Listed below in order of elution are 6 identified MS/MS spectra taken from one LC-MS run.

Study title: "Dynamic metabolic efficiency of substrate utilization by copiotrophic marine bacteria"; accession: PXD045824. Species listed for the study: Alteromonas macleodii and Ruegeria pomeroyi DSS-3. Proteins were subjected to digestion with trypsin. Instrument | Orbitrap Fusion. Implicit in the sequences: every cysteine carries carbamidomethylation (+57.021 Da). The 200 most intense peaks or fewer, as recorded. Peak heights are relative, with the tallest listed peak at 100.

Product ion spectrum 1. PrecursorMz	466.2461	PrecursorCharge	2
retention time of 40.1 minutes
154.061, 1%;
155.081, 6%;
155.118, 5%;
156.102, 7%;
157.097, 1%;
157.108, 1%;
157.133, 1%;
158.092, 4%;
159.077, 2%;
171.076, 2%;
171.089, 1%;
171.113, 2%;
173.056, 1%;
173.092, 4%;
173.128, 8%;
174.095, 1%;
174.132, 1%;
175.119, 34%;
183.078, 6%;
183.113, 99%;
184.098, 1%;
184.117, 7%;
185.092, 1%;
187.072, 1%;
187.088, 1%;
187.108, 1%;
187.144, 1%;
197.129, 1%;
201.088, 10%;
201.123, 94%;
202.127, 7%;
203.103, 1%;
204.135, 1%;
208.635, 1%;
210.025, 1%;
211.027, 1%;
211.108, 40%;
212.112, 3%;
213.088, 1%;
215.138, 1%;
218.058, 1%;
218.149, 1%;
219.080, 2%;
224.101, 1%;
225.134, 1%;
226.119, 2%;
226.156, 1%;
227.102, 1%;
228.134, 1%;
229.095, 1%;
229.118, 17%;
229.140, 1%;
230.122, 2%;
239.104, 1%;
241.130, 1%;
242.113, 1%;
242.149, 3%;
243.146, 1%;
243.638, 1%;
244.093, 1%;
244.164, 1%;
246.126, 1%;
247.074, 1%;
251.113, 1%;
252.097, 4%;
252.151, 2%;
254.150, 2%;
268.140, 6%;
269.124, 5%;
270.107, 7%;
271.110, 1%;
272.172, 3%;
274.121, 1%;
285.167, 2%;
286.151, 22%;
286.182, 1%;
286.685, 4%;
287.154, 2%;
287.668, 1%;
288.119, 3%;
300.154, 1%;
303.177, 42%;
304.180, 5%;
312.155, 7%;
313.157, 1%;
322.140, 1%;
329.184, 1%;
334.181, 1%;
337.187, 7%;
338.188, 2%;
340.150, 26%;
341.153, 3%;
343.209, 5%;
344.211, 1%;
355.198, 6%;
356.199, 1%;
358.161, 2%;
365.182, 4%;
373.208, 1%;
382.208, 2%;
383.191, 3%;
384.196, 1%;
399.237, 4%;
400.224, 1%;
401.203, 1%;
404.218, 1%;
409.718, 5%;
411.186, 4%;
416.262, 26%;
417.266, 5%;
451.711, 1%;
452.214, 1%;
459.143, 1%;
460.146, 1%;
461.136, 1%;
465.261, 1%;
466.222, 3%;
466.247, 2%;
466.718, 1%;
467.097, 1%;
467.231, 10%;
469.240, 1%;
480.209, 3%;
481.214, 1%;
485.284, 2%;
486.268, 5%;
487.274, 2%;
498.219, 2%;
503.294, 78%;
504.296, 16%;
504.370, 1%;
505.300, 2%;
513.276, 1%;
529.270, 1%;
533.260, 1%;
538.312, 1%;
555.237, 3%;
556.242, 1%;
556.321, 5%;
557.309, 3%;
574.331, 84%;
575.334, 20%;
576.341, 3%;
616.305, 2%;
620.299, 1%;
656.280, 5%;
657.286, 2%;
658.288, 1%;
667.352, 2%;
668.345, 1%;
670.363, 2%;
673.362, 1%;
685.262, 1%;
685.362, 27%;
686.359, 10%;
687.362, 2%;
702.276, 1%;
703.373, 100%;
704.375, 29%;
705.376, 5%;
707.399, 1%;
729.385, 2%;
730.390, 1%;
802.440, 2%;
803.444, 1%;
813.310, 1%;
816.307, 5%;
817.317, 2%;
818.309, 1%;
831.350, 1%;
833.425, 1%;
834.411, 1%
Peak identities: {"175.12": "y1", "303.18": "y2", "416.26": "y3", "503.29": "y4", "252.15": "y4²⁺", "574.33": "y5", "287.67": "y5²⁺", "703.37": "y6", "802.44": "y7", "229.12": "b2", "358.16": "b3", "157.11": "y1-H2O", "158.09": "y1-NH3", "285.17": "y2-H2O", "286.15": "y2-NH3", "399.24": "y3-NH3", "485.28": "y4-H2O", "486.27": "y4-NH3", "243.15": "y4-H2O²⁺", "243.64": "y4-NH3²⁺", "556.32": "y5-H2O", "557.31": "y5-NH3", "685.36": "y6-H2O", "211.11": "b2-H2O", "340.15": "b3-H2O", "411.19": "b4-H2O", "498.22": "b5-H2O", "201.12": "a2", "466.25": "precursor²⁺", "159.08": "int. AS", "173.09": "int. EA-CO", "183.08": "int. EA-H2O", "201.09": "int. EA", "242.15": "int. IQ", "270.11": "int. EAS-H2O", "288.12": "int. EAS", "300.15": "int. VEA", "329.18": "int. SIQ", "401.20": "int. EASI", "174.10": "int. EA-CO 13C", "202.13": "a2 13C", "212.11": "b2-H2O 13C", "230.12": "b2 13C", "271.11": "int. EAS-H2O 13C", "287.15": "y2-NH3 13C", "304.18": "y2 13C", "341.15": "b3-H2O 13C", "417.27": "y3 13C", "487.27": "y4-NH3 13C", "504.30": "y4 13C", "505.30": "y4 13C2", "575.33": "y5 13C", "576.34": "y5 13C2", "686.36": "y6-H2O 13C", "687.36": "y6-H2O 13C2", "704.38": "y6 13C", "705.38": "y6 13C2", "803.44": "y7 13C"}
Candidates, best first:
1. EVEASIQR [secure, 99%]
Cleavages seen: 7 of 7 | Protein: Aldehyde dehydrogenase family protein (SPO3368, Q5LN44) | Residues: 600-607
Apparently also in the isolation window: TTLSADPAR, 2+, precursor 466.25. Ions: b2 203.10, y3 343.21, y5 529.27, y6 616.31, y7 729.39

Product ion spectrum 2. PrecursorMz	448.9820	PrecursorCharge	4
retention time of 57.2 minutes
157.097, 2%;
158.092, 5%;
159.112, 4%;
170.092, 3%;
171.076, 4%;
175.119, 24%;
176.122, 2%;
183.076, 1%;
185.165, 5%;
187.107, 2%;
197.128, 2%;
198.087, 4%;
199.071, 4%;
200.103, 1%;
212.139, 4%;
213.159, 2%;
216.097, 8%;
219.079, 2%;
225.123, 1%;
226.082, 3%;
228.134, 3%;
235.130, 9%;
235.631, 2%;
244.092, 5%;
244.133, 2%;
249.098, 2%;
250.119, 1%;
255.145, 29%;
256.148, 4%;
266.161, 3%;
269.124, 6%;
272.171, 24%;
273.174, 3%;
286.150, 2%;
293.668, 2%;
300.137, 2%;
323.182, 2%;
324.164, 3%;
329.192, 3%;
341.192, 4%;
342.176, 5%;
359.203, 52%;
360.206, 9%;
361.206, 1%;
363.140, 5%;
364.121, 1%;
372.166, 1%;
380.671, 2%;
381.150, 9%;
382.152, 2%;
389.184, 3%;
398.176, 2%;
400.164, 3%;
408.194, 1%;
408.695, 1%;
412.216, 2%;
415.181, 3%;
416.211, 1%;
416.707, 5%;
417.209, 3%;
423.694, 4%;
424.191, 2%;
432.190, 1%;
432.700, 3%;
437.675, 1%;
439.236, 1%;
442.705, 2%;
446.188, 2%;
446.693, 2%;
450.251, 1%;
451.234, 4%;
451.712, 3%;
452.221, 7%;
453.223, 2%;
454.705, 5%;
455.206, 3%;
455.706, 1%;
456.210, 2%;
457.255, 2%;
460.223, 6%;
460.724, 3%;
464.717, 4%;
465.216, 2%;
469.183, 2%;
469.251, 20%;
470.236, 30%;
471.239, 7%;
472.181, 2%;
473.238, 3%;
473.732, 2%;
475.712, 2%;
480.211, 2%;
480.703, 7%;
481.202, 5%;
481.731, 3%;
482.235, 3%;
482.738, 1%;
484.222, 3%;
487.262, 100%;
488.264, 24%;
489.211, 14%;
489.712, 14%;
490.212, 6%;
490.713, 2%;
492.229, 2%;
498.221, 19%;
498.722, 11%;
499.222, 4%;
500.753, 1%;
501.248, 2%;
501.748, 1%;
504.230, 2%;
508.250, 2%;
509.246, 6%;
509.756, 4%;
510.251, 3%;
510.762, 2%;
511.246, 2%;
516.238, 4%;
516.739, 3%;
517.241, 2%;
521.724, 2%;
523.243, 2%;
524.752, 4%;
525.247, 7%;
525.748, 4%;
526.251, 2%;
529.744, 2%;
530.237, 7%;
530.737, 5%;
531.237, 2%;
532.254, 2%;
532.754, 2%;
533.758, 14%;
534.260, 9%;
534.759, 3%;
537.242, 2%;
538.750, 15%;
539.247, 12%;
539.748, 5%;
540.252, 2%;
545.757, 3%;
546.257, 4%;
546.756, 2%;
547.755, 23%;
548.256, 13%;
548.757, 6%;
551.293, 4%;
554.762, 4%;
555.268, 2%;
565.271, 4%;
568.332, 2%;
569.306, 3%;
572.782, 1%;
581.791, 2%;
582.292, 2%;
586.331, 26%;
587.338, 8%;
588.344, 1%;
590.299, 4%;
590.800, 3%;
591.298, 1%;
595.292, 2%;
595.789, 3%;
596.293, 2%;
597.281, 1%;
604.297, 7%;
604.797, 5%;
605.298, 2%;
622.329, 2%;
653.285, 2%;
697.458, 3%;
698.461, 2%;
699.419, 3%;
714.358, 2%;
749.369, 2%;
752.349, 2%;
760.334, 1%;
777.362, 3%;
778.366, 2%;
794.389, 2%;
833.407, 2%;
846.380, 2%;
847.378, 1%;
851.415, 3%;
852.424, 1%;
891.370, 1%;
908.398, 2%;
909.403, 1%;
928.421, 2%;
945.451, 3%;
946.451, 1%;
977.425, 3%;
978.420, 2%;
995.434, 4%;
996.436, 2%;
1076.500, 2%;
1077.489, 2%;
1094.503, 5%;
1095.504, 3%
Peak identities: {"175.12": "y1", "272.17": "y2", "359.20": "y3", "487.26": "y4", "244.13": "y4²⁺", "586.33": "y5", "293.67": "y5²⁺", "699.42": "y6", "244.09": "b2", "381.15": "b3", "509.25": "b4", "777.36": "b7", "389.18": "b7²⁺", "908.40": "b8", "454.71": "b8²⁺", "995.43": "b9", "498.22": "b9²⁺", "1094.50": "b10", "547.76": "b10²⁺", "604.30": "b11²⁺", "158.09": "y1-NH3", "255.15": "y2-NH3", "341.19": "y3-H2O", "342.18": "y3-NH3", "469.25": "y4-H2O", "470.24": "y4-NH3", "235.13": "y4-H2O²⁺", "569.31": "y5-NH3", "226.08": "b2-H2O", "363.14": "b3-H2O", "364.12": "b3-NH3", "760.33": "b7-NH3", "380.67": "b7-NH3²⁺", "891.37": "b8-NH3", "446.19": "b8-NH3²⁺", "977.43": "b9-H2O", "489.21": "b9-H2O²⁺", "1076.50": "b10-H2O", "538.75": "b10-H2O²⁺", "595.29": "b11-H2O²⁺", "595.79": "b11-NH3²⁺", "216.10": "a2", "749.37": "a7", "159.11": "int. SV-CO", "185.17": "int. VL-CO", "187.11": "int. SV", "213.16": "int. VL", "219.08": "int. MS", "228.13": "int. VQ", "266.16": "int. HK", "269.12": "int. PGN", "400.16": "int. PGNM", "412.22": "int. VQSP", "432.19": "int. NMSV", "176.12": "y1 13C", "235.63": "y4-H2O²⁺ 13C", "256.15": "y2-NH3 13C", "273.17": "y2 13C", "360.21": "y3 13C", "361.21": "y3 13C2", "382.15": "b3 13C", "446.69": "b8-NH3²⁺ 13C", "455.21": "b8²⁺ 13C", "455.71": "b8²⁺ 13C2", "471.24": "y4-NH3 13C", "488.26": "y4 13C", "489.71": "b9-H2O²⁺ 13C", "490.21": "b9-H2O²⁺ 13C2", "490.71": "b9-H2O²⁺ 13C3", "498.72": "b9²⁺ 13C", "499.22": "b9²⁺ 13C2", "510.25": "b4 13C", "539.25": "b10-H2O²⁺ 13C", "539.75": "b10-H2O²⁺ 13C2", "540.25": "b10-H2O²⁺ 13C3", "548.26": "b10²⁺ 13C", "548.76": "b10²⁺ 13C2", "587.34": "y5 13C", "588.34": "y5 13C2", "596.29": "b11-NH3²⁺ 13C", "604.80": "b11²⁺ 13C", "605.30": "b11²⁺ 13C2", "778.37": "b7 13C", "909.40": "b8 13C", "978.42": "b9-H2O 13C", "996.44": "b9 13C", "1095.50": "b10 13C"}
Candidates, best first:
1. NEHKPGNMSVLVQSPR [secure, 99%]
Cleavages seen: 12 of 15 | Protein: Crotonyl-CoA reductase (ccrA, Q5LXF6) | Residues: 399-414

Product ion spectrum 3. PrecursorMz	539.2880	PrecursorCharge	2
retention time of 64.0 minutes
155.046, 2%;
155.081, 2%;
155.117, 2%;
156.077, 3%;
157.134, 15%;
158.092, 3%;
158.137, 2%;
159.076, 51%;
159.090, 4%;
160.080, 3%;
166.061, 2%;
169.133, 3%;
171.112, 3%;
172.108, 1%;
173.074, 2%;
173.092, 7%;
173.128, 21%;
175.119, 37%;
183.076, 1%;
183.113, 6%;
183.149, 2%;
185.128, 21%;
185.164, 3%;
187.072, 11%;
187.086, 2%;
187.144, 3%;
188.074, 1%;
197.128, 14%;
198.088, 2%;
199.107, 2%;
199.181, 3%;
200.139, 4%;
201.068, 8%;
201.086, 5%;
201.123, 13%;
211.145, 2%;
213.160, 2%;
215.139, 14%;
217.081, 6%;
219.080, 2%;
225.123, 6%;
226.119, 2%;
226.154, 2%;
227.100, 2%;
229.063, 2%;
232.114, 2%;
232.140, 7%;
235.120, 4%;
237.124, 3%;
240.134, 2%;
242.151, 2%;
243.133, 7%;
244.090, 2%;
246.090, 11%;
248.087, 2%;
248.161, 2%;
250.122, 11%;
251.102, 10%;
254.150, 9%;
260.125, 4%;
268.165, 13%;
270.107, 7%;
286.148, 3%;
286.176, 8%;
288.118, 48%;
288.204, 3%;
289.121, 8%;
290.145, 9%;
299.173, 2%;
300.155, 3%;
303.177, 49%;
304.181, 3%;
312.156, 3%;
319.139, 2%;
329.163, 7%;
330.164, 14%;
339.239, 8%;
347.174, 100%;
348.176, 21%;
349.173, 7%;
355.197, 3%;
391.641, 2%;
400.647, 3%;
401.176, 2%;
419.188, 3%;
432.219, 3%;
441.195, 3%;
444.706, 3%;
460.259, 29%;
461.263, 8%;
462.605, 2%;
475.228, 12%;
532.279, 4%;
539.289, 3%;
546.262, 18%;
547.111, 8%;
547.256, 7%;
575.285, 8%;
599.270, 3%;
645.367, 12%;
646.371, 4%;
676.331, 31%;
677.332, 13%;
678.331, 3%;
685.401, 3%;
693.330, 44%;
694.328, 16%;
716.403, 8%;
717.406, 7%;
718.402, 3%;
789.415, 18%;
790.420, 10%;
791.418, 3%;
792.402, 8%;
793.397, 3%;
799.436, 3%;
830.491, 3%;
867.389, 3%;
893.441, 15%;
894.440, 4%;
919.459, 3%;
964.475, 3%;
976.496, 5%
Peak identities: {"175.12": "y1", "303.18": "y2", "475.23": "y4", "546.26": "y5", "693.33": "y6", "792.40": "y7", "893.44": "y8", "964.48": "y9", "185.13": "b2", "286.18": "b3", "158.09": "y1-NH3", "286.15": "y2-NH3", "401.18": "y3-NH3", "268.17": "b3-H2O", "157.13": "a2", "539.29": "precursor²⁺", "244.09": "int. AGD", "158.14": "a2 13C", "304.18": "y2 13C", "694.33": "y6 13C", "894.44": "y8 13C"}
Candidates, best first:
1. LATVFAGDQR [secure, 99%]
Cleavages seen: 8 of 9 | Protein: Transcriptional regulator, LacI family (SPOA0259, Q5LKX0) | Residues: 62-71

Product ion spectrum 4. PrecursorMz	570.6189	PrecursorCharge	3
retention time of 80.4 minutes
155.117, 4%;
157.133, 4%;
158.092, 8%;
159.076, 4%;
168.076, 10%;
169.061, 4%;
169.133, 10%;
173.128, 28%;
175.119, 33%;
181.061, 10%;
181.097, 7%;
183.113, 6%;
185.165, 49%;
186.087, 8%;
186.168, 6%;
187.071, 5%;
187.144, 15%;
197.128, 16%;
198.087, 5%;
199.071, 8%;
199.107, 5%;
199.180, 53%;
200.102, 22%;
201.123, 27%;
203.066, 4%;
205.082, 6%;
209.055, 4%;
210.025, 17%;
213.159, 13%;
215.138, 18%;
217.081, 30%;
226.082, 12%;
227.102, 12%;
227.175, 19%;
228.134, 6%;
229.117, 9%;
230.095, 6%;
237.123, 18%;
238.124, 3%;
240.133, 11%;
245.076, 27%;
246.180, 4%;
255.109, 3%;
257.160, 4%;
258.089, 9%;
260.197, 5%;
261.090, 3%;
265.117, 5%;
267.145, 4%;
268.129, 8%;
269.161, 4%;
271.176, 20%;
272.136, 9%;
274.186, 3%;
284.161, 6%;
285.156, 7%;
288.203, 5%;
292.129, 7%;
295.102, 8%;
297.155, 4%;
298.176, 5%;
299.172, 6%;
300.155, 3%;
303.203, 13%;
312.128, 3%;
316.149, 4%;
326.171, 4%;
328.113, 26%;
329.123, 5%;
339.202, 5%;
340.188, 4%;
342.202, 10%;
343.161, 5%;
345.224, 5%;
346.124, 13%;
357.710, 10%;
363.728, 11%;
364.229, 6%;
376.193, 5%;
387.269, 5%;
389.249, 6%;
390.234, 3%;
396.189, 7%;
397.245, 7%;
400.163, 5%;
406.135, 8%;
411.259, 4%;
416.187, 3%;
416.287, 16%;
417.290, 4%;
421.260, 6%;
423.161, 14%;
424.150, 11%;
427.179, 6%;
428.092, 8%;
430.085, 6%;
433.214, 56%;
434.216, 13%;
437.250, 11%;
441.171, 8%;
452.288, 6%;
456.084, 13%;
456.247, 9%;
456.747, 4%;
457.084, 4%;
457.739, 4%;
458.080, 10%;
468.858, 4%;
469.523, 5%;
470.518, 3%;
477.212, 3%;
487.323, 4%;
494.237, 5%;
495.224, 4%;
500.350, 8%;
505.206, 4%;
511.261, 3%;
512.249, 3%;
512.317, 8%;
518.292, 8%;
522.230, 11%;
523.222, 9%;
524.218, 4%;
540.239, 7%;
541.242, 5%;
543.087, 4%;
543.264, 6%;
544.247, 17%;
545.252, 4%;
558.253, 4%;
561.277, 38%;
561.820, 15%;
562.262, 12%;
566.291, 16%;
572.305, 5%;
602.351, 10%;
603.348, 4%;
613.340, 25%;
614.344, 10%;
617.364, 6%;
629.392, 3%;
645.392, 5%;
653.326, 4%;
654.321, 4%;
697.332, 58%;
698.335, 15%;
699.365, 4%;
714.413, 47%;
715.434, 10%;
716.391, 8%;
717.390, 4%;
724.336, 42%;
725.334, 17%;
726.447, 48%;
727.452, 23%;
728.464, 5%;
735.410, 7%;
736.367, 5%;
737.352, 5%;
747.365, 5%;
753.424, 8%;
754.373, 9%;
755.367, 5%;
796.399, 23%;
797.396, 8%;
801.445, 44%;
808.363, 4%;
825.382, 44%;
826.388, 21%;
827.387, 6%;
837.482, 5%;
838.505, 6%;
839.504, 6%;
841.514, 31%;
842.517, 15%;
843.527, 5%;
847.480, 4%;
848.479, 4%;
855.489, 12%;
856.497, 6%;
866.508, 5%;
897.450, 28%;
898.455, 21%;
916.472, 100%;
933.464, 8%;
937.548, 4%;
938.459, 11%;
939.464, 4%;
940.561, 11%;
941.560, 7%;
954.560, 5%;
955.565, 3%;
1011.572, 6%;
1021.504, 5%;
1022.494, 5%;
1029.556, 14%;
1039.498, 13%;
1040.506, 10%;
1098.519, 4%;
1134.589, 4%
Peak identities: {"175.12": "y1", "376.19": "y3", "433.21": "y4", "561.28": "y5", "724.34": "y6", "825.38": "y7", "938.46": "y8", "558.25": "b6", "158.09": "y1-NH3", "272.14": "y2-NH3", "416.19": "y4-NH3", "543.26": "y5-H2O", "544.25": "y5-NH3", "808.36": "y7-NH3", "1021.50": "y9-H2O", "1022.49": "y9-NH3", "511.26": "y9-H2O²⁺", "1134.59": "y10-H2O", "226.08": "b2-H2O", "441.17": "b5-H2O", "540.24": "b6-H2O", "653.33": "b7-H2O", "754.37": "b8-H2O", "434.22": "y4 13C", "541.24": "b6-H2O 13C", "545.25": "y5-NH3 13C", "725.33": "y6 13C", "826.39": "y7 13C", "827.39": "y7 13C2", "939.46": "y8 13C"}
Candidates, best first:
1. ENGGTVLTLTYQGSNR [probable, 90%]
Cleavages seen: 8 of 15 | Protein: Enoyl-[acyl-carrier-protein] reductase [NADH] (fabI-3, Q5LKE2) | Residues: 137-152
Apparently also in the isolation window: DETVMEYVR, 2+, precursor 571.26. Ions: b2 245.08, y2 274.19, b3 346.12, y3 437.25, y4 566.29, y5 697.33, y6 796.40, y7 897.45

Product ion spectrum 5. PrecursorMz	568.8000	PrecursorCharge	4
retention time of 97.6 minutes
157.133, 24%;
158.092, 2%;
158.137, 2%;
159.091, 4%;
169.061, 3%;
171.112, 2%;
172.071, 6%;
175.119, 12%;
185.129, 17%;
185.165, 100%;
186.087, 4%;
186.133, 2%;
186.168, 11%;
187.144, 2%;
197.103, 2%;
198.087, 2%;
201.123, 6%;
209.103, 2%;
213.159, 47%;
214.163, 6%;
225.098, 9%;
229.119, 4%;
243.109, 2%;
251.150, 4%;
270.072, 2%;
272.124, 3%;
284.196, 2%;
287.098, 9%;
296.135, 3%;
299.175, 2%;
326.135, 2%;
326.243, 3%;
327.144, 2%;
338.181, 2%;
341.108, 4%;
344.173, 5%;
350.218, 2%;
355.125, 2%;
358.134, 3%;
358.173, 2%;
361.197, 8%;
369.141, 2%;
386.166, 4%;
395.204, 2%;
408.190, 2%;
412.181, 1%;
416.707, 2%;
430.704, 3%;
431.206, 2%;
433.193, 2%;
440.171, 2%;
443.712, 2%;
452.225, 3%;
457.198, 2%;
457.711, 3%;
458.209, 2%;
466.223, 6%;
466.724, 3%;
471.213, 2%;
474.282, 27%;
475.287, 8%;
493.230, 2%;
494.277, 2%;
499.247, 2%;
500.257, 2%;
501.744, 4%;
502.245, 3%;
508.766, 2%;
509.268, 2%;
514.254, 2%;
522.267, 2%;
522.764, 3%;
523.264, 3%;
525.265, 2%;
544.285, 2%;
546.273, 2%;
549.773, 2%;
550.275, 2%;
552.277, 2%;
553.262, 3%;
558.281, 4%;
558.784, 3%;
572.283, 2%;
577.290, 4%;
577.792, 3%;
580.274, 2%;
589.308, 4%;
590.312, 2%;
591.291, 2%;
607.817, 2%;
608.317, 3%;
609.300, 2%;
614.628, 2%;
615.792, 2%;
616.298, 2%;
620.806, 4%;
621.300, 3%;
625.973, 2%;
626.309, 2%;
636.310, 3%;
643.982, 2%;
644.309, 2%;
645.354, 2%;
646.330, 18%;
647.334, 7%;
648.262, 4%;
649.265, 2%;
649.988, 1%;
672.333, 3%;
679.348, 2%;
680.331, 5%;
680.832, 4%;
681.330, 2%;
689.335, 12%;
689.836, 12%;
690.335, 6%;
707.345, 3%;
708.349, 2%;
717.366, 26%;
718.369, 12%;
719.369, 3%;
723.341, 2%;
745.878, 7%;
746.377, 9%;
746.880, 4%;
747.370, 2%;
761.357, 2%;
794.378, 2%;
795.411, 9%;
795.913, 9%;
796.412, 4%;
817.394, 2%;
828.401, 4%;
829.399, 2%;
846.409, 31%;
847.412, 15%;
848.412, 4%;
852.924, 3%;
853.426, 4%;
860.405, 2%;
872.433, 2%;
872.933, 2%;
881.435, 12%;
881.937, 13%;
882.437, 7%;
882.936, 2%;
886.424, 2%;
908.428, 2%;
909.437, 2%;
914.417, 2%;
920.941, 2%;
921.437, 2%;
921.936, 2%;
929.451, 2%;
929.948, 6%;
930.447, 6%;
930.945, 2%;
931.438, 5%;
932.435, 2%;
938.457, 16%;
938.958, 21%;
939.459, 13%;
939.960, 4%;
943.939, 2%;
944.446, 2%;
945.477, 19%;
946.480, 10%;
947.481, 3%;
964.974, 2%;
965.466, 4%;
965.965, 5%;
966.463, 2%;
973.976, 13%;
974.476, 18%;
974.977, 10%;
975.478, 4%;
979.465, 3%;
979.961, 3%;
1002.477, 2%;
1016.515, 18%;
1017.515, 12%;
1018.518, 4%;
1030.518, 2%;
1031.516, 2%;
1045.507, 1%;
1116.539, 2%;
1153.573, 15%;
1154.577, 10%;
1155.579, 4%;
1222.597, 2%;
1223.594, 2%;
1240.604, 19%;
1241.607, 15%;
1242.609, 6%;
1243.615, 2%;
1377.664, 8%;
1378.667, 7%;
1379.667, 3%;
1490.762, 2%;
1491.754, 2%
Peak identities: {"175.12": "y1", "361.20": "y2", "474.28": "y3", "589.31": "y4", "646.33": "y5", "717.37": "y6", "846.41": "y7", "945.48": "y8", "1016.52": "y9", "1153.57": "y10", "577.29": "y10²⁺", "1240.60": "y11", "620.81": "y11²⁺", "1377.66": "y12", "689.34": "y12²⁺", "745.88": "y13²⁺", "795.41": "y14²⁺", "852.92": "y15²⁺", "881.44": "y16²⁺", "938.46": "y17²⁺", "625.97": "y17³⁺", "973.98": "y18²⁺", "1030.52": "y19²⁺", "213.16": "b2", "326.24": "b3", "158.09": "y1-NH3", "344.17": "y2-NH3", "572.28": "y4-NH3", "828.40": "y7-H2O", "1222.60": "y11-H2O", "680.33": "y12-H2O²⁺", "872.43": "y16-H2O²⁺", "929.45": "y17-H2O²⁺", "929.95": "y17-NH3²⁺", "964.97": "y18-H2O²⁺", "965.47": "y18-NH3²⁺", "185.17": "a2", "157.13": "int. LA-CO", "171.11": "int. AV", "172.07": "int. NG", "185.13": "int. LA", "186.09": "int. AN", "197.10": "int. HS-CO", "201.12": "int. VE-CO", "209.10": "int. HA", "225.10": "int. HS", "229.12": "int. VE", "243.11": "int. ANG", "251.15": "int. LH", "272.12": "int. GDV", "284.20": "int. VLA", "287.10": "int. NGD", "296.14": "int. SHA", "338.18": "int. LHS", "350.22": "int. VLH", "358.13": "int. ANGD", "386.17": "int. NGDV", "395.20": "int. SHAV", "433.19": "int. HSHA", "159.09": "Imm-W", "158.14": "int. LA-CO 13C", "186.13": "int. LA 13C", "186.17": "a2 13C", "214.16": "b2 13C", "475.29": "y3 13C", "577.79": "y10²⁺ 13C", "590.31": "y4 13C", "626.31": "y17³⁺ 13C", "647.33": "y5 13C", "680.83": "y12-H2O²⁺ 13C", "681.33": "y12-H2O²⁺ 13C2", "689.84": "y12²⁺ 13C", "690.34": "y12²⁺ 13C2", "718.37": "y6 13C", "719.37": "y6 13C2", "746.38": "y13²⁺ 13C", "746.88": "y13²⁺ 13C2", "795.91": "y14²⁺ 13C", "796.41": "y14²⁺ 13C2", "829.40": "y7-H2O 13C", "847.41": "y7 13C", "848.41": "y7 13C2", "853.43": "y15²⁺ 13C", "872.93": "y16-H2O²⁺ 13C", "881.94": "y16²⁺ 13C", "882.44": "y16²⁺ 13C2", "882.94": "y16²⁺ 13C3", "930.45": "y17-NH3²⁺ 13C", "930.95": "y17-NH3²⁺ 13C2", "938.96": "y17²⁺ 13C", "939.46": "y17²⁺ 13C2", "939.96": "y17²⁺ 13C3", "946.48": "y8 13C", "947.48": "y8 13C2", "965.97": "y18-NH3²⁺ 13C", "966.46": "y18-NH3²⁺ 13C2", "974.48": "y18²⁺ 13C", "974.98": "y18²⁺ 13C2", "975.48": "y18²⁺ 13C3", "1017.52": "y9 13C", "1018.52": "y9 13C2", "1154.58": "y10 13C", "1155.58": "y10 13C2", "1223.59": "y11-H2O 13C", "1241.61": "y11 13C", "1242.61": "y11 13C2", "1243.62": "y11 13C3", "1378.67": "y12 13C", "1379.67": "y12 13C2"}
Candidates, best first:
1. IVLANGDVLHSHAVEAGDIWR [secure, 99%]
Cleavages seen: 19 of 20 | Protein: Isocitrate dehydrogenase [NADP] (icd, Q5LKR6) | Residues: 437-457

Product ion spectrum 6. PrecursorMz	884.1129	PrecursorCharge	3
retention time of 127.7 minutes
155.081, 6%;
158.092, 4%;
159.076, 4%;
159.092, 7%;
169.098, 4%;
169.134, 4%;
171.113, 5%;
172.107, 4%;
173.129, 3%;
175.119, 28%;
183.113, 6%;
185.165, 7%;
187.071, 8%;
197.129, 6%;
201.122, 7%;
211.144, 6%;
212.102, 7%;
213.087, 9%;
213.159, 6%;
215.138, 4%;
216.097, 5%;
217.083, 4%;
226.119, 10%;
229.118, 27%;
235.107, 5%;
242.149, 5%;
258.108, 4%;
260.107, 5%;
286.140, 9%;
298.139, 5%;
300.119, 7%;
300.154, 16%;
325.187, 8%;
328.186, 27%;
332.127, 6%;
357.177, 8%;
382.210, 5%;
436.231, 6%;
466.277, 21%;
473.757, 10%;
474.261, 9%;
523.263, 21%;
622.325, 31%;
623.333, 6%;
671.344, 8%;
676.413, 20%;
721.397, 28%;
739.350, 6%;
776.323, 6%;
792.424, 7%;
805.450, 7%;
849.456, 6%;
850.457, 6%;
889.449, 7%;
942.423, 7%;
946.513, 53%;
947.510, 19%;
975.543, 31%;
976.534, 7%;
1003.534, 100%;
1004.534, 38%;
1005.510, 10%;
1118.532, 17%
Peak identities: {"175.12": "y1", "436.23": "y4", "523.26": "y5", "622.33": "y6", "721.40": "y7", "849.46": "y9", "946.51": "y10", "473.76": "y10²⁺", "1003.53": "y11", "229.12": "b2", "328.19": "b3", "1118.53": "b10", "158.09": "y1-NH3", "201.12": "a2", "155.08": "int. GP", "171.11": "int. AV", "185.17": "int. VI-CO", "197.13": "int. LT-H2O", "212.10": "int. GPG", "213.16": "int. VI", "215.14": "int. LT", "216.10": "int. NT", "217.08": "int. TD", "226.12": "int. PGA", "235.11": "int. SF", "325.19": "int. PGAV", "357.18": "int. IEN", "474.26": "y10²⁺ 13C", "623.33": "y6 13C", "850.46": "y9 13C", "947.51": "y10 13C", "1004.53": "y11 13C"}
Candidates, best first:
1. IDVIENTDFALTDTVGPGAVVSFGGR [probable, 90%]
Cleavages seen: 11 of 25 | Protein: Transcription elongation factor (SPO3133, Q5LNS0) | Residues: 74-99